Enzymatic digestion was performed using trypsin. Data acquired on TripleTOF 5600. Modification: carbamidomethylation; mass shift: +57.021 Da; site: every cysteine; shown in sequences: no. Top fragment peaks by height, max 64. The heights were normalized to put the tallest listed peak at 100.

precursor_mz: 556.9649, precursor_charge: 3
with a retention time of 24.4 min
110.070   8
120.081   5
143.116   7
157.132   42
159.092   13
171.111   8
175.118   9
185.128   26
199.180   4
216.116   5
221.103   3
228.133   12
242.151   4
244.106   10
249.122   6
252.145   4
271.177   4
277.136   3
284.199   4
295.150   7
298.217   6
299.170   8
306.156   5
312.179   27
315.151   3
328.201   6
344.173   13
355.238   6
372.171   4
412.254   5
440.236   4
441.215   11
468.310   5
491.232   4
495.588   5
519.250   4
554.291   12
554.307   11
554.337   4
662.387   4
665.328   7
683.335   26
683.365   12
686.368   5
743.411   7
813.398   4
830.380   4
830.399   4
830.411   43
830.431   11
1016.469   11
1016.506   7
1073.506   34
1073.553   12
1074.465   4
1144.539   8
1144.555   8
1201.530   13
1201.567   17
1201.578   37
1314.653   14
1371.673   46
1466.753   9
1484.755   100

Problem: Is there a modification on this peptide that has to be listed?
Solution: None to report.

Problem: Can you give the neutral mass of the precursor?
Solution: That works out to 1667.873 Da: (m/z − 1.00728) × 3.

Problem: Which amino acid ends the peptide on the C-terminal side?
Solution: Arginine, written R.

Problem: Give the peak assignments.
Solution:
- 175.118: y1 +R
- 312.179: y2 +H
- 441.215: y3 +E
- 554.307: y4 +L
- 683.335: y5 +E
- 830.411: y6 +F
- 1016.506: y7 +W
- 1073.506: y8 +G
- 1144.555: y9 +A
- 1201.578: y10 +G
- 1314.653: y11 +I
- 1371.673: y12 +G
- 1484.755: y13 +L
- 495.588: y13³⁺
- 185.128: b2 +AI
- 298.217: b3 +L
- 355.238: b4 +G
- 468.310: b5 +I
- 295.150: y2-NH3
- 665.328: y5-H2O
- 813.398: y6-NH3
- 1466.753: y13-H2O
- 157.132: a2
- 143.116: int. LG-CO
- 171.111: int. LG
- 216.116: int. GW-CO
- 228.133: int. GIG
- 242.151: int. IGA
- 244.106: int. GW
- 284.199: int. ILG
- 299.170: int. GIGA
- 372.171: int. ELE
- 519.250: int. FELE
- 110.070: immonium H
- 120.081: immonium F
- 159.092: immonium W

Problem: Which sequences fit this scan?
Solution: AILGIGAGWFELEHR, secure, 99%